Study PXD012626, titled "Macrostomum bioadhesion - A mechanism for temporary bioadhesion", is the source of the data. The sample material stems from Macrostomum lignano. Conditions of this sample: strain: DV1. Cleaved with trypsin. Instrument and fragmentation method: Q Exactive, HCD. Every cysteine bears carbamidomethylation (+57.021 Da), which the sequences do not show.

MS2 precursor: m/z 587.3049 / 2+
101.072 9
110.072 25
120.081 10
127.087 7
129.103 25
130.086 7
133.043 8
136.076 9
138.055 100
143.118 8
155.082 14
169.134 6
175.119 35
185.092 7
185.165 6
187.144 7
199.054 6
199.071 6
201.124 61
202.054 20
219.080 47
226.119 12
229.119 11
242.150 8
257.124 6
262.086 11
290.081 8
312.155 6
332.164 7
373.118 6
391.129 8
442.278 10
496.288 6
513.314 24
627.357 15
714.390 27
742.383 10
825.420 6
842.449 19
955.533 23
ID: AM[Oxidation]IQSNPQLR
Confidence: high
Modifications: oxidation on M2
Formula: C48H84N16O16S
Bond coverage: 6 of 9
Observed mass: 1172.595 Da
Labelled peaks: 101.072: Imm-Q, 155.082: b2-CH4SO+, 175.119: y1+, 219.080: b2+, 332.164: b3+, 496.288: y4-NH3+, 513.314: y4+, 627.357: y5+, 714.390: y6+, 825.420: y7-NH3+, 842.449: y7+, 955.533: y8+